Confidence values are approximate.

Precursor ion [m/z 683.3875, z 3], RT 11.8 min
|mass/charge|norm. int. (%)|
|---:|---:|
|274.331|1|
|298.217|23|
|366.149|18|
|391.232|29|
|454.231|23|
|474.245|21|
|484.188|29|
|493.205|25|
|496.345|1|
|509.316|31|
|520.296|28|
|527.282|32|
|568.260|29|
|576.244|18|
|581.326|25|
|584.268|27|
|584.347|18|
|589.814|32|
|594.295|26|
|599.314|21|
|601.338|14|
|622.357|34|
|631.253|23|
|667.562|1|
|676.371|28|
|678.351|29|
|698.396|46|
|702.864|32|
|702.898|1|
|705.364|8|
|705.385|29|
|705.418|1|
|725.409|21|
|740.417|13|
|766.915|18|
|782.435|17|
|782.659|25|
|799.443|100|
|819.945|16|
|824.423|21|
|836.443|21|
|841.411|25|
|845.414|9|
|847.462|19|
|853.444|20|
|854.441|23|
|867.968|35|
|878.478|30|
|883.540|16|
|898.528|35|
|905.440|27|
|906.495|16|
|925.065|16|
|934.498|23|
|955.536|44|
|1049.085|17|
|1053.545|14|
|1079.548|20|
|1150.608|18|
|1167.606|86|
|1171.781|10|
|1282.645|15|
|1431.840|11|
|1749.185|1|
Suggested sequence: AILLDIKNPDGVTVISHSR [90%]
Modifications: none; Calculated mass: 2047.1426 Da; Precursor error: -0.9 ppm; Matched intensity: 31%; Bond coverage: 8 of 18; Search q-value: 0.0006; Observed mass: 2047.141 Da; Residues whose order the peaks leave open: A1-L3, L4-I6, K7-N8, P9-D10, I15-R19
Marked peaks: [(799.44, "y7"), (1167.61, "y11"), (698.40, "y6"), (955.54, "y9"), (898.53, "y8"), (705.39, "y13++"), (581.33, "y5-H2O"), (298.22, "b3"), (725.41, "b14++"), (599.31, "y5"), (1053.55, "y10-NH3"), (1431.84, "b14-H2O")]

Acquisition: Protein digestion was performed with trypsin.